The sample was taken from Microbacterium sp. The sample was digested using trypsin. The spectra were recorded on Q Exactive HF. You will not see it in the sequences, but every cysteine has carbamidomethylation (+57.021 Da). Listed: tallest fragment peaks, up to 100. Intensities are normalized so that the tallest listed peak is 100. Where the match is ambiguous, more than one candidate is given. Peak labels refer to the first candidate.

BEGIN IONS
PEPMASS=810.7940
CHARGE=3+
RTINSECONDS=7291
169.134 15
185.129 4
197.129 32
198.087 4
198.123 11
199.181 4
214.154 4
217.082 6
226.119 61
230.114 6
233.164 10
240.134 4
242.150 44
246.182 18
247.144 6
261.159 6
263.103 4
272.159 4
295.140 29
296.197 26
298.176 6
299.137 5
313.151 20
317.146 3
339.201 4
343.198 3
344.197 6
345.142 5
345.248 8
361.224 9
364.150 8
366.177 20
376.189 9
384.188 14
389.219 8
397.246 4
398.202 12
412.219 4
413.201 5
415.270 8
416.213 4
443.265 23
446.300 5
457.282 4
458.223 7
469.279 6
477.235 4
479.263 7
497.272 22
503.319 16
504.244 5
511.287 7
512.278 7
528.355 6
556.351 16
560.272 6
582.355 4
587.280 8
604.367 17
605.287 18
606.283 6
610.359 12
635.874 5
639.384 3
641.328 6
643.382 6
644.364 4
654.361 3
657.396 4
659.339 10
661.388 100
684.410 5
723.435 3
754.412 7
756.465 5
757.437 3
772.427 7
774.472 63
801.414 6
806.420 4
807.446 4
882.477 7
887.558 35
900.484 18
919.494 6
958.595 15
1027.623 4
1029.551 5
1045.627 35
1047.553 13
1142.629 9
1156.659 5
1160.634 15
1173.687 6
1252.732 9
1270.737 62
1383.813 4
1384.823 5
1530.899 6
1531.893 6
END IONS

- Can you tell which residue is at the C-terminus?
  Residue: lysine (K).

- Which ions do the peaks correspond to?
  {"246.182": "y2+ +VK", "345.248": "y3+ +V", "446.300": "y4+ +T", "503.319": "y5+ +G", "604.367": "y6+ +T", "661.388": "y7+ +G", "774.472": "y8+ +L", "887.558": "y9+ +I", "958.595": "y10+ +A", "1045.627": "y11+ +S", "1173.687": "y12+ +Q", "1270.737": "y13+ +P", "635.874": "y13++", "1383.813": "y14+ +L", "1530.899": "y15+ +F", "242.150": "b3+ +GAL", "389.219": "b4+ +F", "504.244": "b5+ +D", "605.287": "b6+ +T", "801.414": "b8+ +PV", "900.484": "b9+ +V", "1047.553": "b10+ +F", "1160.634": "b11+ +L", "643.382": "y7-H2O+", "644.364": "y7-NH3+", "756.465": "y8-H2O+", "1027.623": "y11-H2O+", "1156.659": "y12-NH3+", "1252.732": "y13-H2O+", "587.280": "b6-H2O+", "882.477": "b9-H2O+", "1029.551": "b10-H2O+", "1142.629": "b11-H2O+", "214.154": "a3+", "361.224": "a4+", "169.134": "internal PV-CO", "185.129": "internal AL", "197.129": "internal PV", "198.123": "internal PQ-CO", "217.082": "internal DT", "226.119": "internal PQ", "233.164": "internal LF-CO", "247.144": "internal VF", "261.159": "internal LF", "263.103": "internal FD", "272.159": "internal SAI", "295.140": "internal PQS-H2O", "296.197": "internal PVV", "298.176": "internal TPV", "313.151": "internal PQS", "317.146": "internal GTGT", "339.201": "internal LPQ", "364.150": "internal FDT", "376.189": "internal LFD", "384.188": "internal PQSA", "397.246": "internal TPVV", "413.201": "internal DTPV", "443.265": "internal PVVF", "457.282": "internal VFLP", "477.235": "internal LFDT", "497.272": "internal PQSAI", "556.351": "internal PVVFL", "610.359": "internal PQSAIL", "1384.823": "y14+ isotope", "1531.893": "y15+ isotope"}

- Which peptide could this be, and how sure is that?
  GALFDTPVVFLPQSAILGTGTVVK
Match confidence: firm

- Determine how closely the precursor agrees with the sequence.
  The calculated m/z is 810.7929, so the error is +1.3 ppm.

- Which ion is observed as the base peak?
  The peak at m/z 661.388 is assigned to y7+, which represents the last 7 residues (GTGTVVK), charge 1+.